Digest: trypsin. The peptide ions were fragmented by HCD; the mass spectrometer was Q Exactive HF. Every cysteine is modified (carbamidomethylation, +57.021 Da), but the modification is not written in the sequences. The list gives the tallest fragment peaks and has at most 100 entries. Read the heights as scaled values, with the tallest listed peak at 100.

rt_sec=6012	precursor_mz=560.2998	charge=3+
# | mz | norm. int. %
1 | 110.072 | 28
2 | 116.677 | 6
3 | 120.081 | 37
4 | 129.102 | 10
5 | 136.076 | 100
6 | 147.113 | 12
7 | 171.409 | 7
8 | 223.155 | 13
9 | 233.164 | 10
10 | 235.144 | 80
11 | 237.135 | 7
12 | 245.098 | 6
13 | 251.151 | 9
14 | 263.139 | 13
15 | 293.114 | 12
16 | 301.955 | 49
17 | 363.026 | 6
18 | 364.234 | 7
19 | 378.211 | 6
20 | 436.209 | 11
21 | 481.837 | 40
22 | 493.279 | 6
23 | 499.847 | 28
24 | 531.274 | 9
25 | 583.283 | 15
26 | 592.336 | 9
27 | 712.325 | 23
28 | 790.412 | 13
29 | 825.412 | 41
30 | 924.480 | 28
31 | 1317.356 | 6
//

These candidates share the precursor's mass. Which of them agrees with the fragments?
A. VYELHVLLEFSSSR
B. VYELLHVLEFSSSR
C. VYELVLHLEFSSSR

Answer: B
The number of matched b and y ions is 6 for A, 8 for B and 6 for C.

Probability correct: 99%
Peak assignments:
  583.28 y5+
  712.33 y6+
  825.41 y7+
  924.48 y8+
  531.27 y9++
  790.41 y13++
  263.14 b2+
  378.21 b6++
  235.14 a2+
  223.16 int LH-CO
  237.14 int HV
  251.15 int LH
  293.11 int YE
  364.23 int LLH
  493.28 int ELLH
  110.07 imm(H)
  120.08 imm(F)
  136.08 imm(Y)